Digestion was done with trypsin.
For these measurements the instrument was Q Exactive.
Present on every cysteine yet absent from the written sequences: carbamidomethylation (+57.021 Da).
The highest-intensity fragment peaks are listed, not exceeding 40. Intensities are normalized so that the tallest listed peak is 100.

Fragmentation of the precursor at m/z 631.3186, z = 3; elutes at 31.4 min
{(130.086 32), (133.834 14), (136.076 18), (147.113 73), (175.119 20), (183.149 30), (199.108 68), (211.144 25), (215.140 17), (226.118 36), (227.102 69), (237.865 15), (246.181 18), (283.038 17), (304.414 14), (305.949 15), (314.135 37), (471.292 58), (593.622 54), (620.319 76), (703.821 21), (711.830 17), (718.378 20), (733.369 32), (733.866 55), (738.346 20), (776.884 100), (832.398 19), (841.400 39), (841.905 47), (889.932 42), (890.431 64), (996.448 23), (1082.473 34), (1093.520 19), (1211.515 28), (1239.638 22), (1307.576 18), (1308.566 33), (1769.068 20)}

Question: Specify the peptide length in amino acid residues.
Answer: It contains 16 residues.

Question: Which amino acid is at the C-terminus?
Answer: The residue is lysine (K).

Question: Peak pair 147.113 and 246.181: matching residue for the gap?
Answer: Measured gap 99.068 versus residue mass 99.068: a match to valine (V).

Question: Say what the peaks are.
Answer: 776.884 [y13^2], 620.319 [y10^2], 147.113 [y1], 227.102 [internal PE], 199.108 [internal PE-28], 890.431 [y15^2 13C], 471.292 [y4], 733.866 [y12^2 13C], 593.622 [y15^3], 841.905 [y14^2 13C], 889.932 [y15^2], 841.400 [y14^2], 314.135 [internal PES], 226.118 [internal PQ], 733.369 [y12^2], 130.086 [y1-17], 183.149 [a2], 211.144 [b2], 1239.638 [y10], 832.398 [y14-18^2], 246.181 [y2]

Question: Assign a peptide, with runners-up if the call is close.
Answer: IPESPEPQREEEPQVK
P(correct): 99%